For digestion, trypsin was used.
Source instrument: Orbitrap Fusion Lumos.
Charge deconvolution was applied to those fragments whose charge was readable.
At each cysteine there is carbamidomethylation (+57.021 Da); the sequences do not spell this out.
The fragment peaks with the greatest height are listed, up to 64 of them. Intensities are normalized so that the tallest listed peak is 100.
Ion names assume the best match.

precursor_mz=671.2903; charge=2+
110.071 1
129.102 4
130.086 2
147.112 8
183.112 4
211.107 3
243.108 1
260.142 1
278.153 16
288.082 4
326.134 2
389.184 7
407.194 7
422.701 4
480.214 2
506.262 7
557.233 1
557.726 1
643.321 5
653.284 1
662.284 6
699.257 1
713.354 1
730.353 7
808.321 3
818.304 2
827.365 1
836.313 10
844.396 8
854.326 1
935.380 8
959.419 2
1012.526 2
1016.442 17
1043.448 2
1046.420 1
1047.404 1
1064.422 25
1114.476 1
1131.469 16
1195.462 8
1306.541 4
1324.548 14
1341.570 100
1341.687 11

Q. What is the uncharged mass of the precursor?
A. 1340.566 Da [(m/z − 1.00728) × 2].

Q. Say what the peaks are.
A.
immonium H: 110.071
y1-H2O: 129.102
y1-NH3: 130.086
y1: 147.112
a2: 183.112
b2: 211.107
y2-H2O: 260.142
y2: 278.153
int DGD: 288.082
b3: 326.134
y3-H2O: 389.184
y3: 407.194
y7^2: 422.701
y8^2: 480.214
y4: 506.262
y10-H2O^2: 557.233
y10-NH3^2: 557.726
y5: 643.321
p-H2O^2: 662.284
b7: 699.257
y6: 730.353
a8: 808.321
b8-H2O: 818.304
y7-NH3: 827.365
b8: 836.313
y7: 844.396
b9: 935.380
y8: 959.419
y9: 1016.442
b10-H2O: 1046.420
b10-NH3: 1047.404
b10: 1064.422
y10: 1131.469
b11: 1195.462
p: 1341.570

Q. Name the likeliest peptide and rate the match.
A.
- [Gln->pyro-Glu]-QVDGDNSHVEMK (confident, 99%)

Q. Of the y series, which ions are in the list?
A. y1, y2, y3, y4, y5, y6, y7, y8, y9 and y10.

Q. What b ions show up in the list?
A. b2, b3, b7, b8, b9, b10 and b11.

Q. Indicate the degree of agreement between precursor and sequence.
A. Theory gives m/z 671.2906; the error is then -0.5 ppm.